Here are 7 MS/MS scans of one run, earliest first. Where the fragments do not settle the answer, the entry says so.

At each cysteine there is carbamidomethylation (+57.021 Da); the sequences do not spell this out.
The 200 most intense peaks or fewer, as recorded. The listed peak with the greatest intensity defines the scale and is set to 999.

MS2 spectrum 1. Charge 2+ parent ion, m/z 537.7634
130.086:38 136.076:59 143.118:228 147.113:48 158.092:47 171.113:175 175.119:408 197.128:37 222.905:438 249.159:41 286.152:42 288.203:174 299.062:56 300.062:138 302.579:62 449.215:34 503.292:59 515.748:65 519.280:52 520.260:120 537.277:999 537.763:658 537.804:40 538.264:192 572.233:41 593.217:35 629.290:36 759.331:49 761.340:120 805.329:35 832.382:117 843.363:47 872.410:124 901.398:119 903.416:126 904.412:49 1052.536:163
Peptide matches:
- GLAANEDDLR at M+1, probability 90%
Molecular formula: C43H72N14O18
Theoretical neutral mass: 1072.5149 Da
Intensity explained: 28%
Measured neutral mass: 1073.512 Da (M+1 peak)
Peak annotations: 143.118 a2+, 158.092 y1-NH3+, 171.113 b2+, 175.119 y1+, 288.203 y2+, 629.290 y5-H2O+, 761.340 y6+, 832.382 y7+, 903.416 y8+, 904.412 y8+ 13C

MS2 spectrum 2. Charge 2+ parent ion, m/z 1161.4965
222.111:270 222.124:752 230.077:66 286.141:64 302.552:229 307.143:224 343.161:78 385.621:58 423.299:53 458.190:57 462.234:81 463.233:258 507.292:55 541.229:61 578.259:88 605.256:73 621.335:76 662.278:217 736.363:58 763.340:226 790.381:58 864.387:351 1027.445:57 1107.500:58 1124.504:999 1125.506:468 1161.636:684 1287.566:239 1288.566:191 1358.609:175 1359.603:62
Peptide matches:
- FN[Deamidated]GGIDTEEAYPYTGQDGVCK, probability 90%
Molecular formula: C100H144N24O38S
Theoretical neutral mass: 2320.9794 Da
Precursor error: -0.4 ppm
Intensity explained: 60%
Measured neutral mass: 2320.978 Da
Peak annotations: 230.077 int N[Deamidated]GG, 286.141 int GID, 307.143 y2+, 343.161 int N[Deamidated]GGI, 463.233 y4+, 578.259 y5+, 605.256 b6+, 662.278 int PYTGQD, 763.340 y7+, 864.387 y8+, 1027.445 y9+, 1124.504 y10+, 1125.506 y10+ 13C, 1287.566 y11+, 1288.566 y11+ 13C, 1358.609 y12+, 1359.603 y12+ 13C

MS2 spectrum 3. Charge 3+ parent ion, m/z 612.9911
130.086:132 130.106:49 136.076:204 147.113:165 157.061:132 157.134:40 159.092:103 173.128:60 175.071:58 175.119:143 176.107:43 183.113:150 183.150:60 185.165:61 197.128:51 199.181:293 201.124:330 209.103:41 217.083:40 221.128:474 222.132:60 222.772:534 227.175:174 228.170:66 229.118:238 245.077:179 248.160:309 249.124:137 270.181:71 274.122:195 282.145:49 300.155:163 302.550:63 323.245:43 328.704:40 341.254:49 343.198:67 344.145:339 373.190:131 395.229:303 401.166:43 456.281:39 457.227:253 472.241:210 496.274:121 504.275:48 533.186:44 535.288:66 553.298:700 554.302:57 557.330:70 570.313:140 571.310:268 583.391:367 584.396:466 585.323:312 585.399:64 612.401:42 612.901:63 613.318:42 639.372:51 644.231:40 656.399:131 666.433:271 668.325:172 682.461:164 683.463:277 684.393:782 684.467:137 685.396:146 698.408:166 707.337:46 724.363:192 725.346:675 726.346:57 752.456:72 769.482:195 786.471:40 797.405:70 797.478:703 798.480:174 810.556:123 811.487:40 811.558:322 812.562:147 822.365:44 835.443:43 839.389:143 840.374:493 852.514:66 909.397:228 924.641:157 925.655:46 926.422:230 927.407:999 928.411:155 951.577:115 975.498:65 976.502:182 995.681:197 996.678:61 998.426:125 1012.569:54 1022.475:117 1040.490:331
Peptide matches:
- VKDEVLLLSDGN[Deamidated]GTFTK, probability 99%
Molecular formula: C81H133N19O29
Theoretical neutral mass: 1835.9517 Da
Precursor error: -0.1 ppm
Intensity explained: 60%
Measured neutral mass: 1835.951 Da
Peak annotations: 130.086 y1-NH3+, 147.113 y1+, 173.128 int LS-CO, 183.113 int LS-H2O, 199.181 int LL-CO, 201.124 int LS, 217.083 int DE-CO, 221.128 int TF-CO, 222.132 int TF-CO 13C, 227.175 int LL, 228.170 b2+, 229.118 int EV, 245.077 int DE, 248.160 y2+, 249.124 int TF, 343.198 b3+, 344.145 int DEV, 395.229 y3+, 457.227 int DEVL, 472.241 b4+, 496.274 y4+, 535.288 y5-H2O+, 553.298 y5+, 554.302 y5+ 13C, 571.310 b5+, 585.323 b11++, 656.399 a6+, 668.325 y6+, 684.393 b6+, 685.396 b6+ 13C, 707.337 y7-H2O+, 725.346 y7+, 726.346 y7+ 13C, 769.482 a7+, 797.478 b7+, 798.480 b7+ 13C, 822.365 y8-H2O+, 840.374 y8+, 909.397 y9-H2O+, 927.407 y9+, 928.411 y9+ 13C, 1022.475 y10-H2O+, 1040.490 y10+

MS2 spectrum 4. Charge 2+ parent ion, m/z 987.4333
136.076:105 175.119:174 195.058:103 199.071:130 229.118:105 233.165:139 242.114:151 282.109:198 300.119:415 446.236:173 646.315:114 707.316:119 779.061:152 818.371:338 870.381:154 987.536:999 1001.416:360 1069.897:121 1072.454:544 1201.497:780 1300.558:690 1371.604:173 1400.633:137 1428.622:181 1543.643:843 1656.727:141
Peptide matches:
- DTTLN[Deamidated]GAVEAMYNEMASR, probability 90%
Molecular formula: C80H128N22O32S2
Theoretical neutral mass: 1972.8506 Da
Precursor error: +0.7 ppm
Intensity explained: 65%
Measured neutral mass: 1972.852 Da
Peak annotations: 136.076 imm(Y), 175.119 y1+, 199.071 b2-H2O+, 229.118 int LN[Deamidated], 300.119 b3-H2O+, 707.316 y6+, 870.381 y7+, 1001.416 y8+, 1072.454 y9+, 1201.497 y10+, 1300.558 y11+, 1371.604 y12+, 1428.622 y13+, 1543.643 y14+, 1656.727 y15+

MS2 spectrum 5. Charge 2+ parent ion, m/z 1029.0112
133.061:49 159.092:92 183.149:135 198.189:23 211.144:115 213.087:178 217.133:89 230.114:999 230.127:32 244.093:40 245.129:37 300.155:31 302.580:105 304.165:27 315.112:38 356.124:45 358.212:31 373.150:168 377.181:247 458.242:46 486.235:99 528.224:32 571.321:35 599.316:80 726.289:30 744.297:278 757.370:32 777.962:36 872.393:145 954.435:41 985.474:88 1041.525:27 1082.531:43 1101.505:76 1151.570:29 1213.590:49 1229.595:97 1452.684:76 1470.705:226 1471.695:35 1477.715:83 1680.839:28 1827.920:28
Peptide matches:
- WADIIKPGCVNTDPIFPN, probability 90%
Molecular formula: C94H141N23O27S
Theoretical neutral mass: 2056.0088 Da
Precursor error: -0.5 ppm
Intensity explained: 69%
Measured neutral mass: 2056.008 Da
Peak annotations: 133.061 y1+, 159.092 imm(W), 183.149 int PI-CO, 211.144 int PI, 213.087 y2-NH3+, 217.133 int FP-CO, 230.114 y2+, 230.127 a2+, 245.129 int FP, 300.155 int ADI, 315.112 int PGC, 358.212 int PIF, 373.150 b3+, 377.181 y3+, 458.242 a4+, 486.235 b4+, 528.224 int PGCVN, 571.321 a5+, 599.316 b5+, 1041.525 b9+, 1452.684 b13-H2O+, 1470.705 b13+, 1680.839 b15+, 1827.920 b16+

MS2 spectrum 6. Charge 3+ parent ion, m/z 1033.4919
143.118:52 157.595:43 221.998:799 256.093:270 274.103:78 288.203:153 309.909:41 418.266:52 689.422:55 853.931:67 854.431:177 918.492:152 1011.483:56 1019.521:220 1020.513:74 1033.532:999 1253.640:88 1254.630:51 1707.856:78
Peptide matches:
- GSEIGDFLTM[Oxidation]HPGVNCISFTGGDTGIAISK at M+1, probability 50%
- GSEIGDFLTMHP[Oxidation]GVNCISFTGGDTGIAISK at M+1, probability 5%
Measured neutral mass: 3097.454 Da (M+1 peak)
Peak annotations (first sequence): 256.093 b3-H2O+, 274.103 b3+, 418.266 y4+, 689.422 y7+, 918.492 y10+, 1253.640 y13+

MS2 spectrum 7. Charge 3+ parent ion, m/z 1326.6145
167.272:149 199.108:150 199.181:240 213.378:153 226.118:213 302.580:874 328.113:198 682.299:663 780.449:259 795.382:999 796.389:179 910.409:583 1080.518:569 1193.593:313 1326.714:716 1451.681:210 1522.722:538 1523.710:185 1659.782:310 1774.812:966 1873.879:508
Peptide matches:
- LLTPEGPQEFECPDDVYIVDHAEELGIDLPYSCR at M+1, probability 90%
Molecular formula: C175H262N42O60S2
Theoretical neutral mass: 3975.8183 Da
Intensity explained: 74%
Measured neutral mass: 3976.822 Da (M+1 peak)
Peak annotations: 199.108 int TP, 199.181 a2+, 226.118 int PQ, 328.113 int PDD, 682.299 y5+, 795.382 y6+, 796.389 y6+ 13C, 910.409 y7+, 1080.518 y9+, 1193.593 y10+, 1451.681 y12+, 1522.722 y13+, 1659.782 y14+, 1774.812 y15+, 1873.879 y16+

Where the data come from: The biological source of the sample is Cajanus cajan. Conditions of this sample: material: leaf. Cleaved with trypsin. For these measurements the instrument was Q Exactive HF.